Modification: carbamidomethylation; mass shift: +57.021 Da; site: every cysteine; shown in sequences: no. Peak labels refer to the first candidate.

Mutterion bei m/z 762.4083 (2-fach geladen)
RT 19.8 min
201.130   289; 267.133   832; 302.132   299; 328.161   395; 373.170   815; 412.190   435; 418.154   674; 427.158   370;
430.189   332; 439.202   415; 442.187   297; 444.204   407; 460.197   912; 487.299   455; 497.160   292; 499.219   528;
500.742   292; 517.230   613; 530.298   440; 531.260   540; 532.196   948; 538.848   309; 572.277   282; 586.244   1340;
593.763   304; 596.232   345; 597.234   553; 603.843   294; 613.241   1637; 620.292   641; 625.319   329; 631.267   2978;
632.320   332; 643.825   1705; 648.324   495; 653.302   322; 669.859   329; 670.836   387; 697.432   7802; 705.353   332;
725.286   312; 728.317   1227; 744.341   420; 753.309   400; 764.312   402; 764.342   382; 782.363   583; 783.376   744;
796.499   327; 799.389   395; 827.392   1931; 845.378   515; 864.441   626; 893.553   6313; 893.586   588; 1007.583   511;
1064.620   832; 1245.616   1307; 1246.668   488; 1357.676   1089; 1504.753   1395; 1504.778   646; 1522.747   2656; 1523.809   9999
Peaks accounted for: 487.299 y4, 697.432 y6 +PL, 796.499 y7 +V, 893.553 y8 +P, 1007.583 y9 +N, 1064.620 y10 +G, 302.132 b3 +VSD, 373.170 b4 +A, 460.197 b5 +S, 517.230 b6 +G, 631.267 b7 +N, 728.317 b8 +P, 827.392 b9 +V, 442.187 b5-H2O, 499.219 b6-H2O, 799.389 a9, 1523.809 precursor
Rank 1: VSDASGNPVPLAQLR
Estimated probability: 99%
Elemental formula: C65H110N20O22 | Precursor mass error: -5.4 ppm | Intensity explained: 55% | Backbone bonds with an ion: 8 of 14 | Protein match: Outer membrane autotransporter barrel domain protein (Amuc_0687, B2UPY9) | Protein positions: 598-612 | Taxon: Akkermansia muciniphila | Specificity: one end was not made by the enzyme | Order taken from the database: V1-D3, P10-L11, A12-R15

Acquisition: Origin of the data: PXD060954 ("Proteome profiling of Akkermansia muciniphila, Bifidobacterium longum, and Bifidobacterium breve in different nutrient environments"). In terms of species, the sample is from Akkermansia muciniphila ATCC BAA-835. Sample conditions: strain: ATCC BAA-835; treatment: monoculture; medium: BHI base medium; material: cell pellet; time: 24 h. Enzymatic digestion was performed using trypsin. For these measurements the instrument was timsTOF Pro.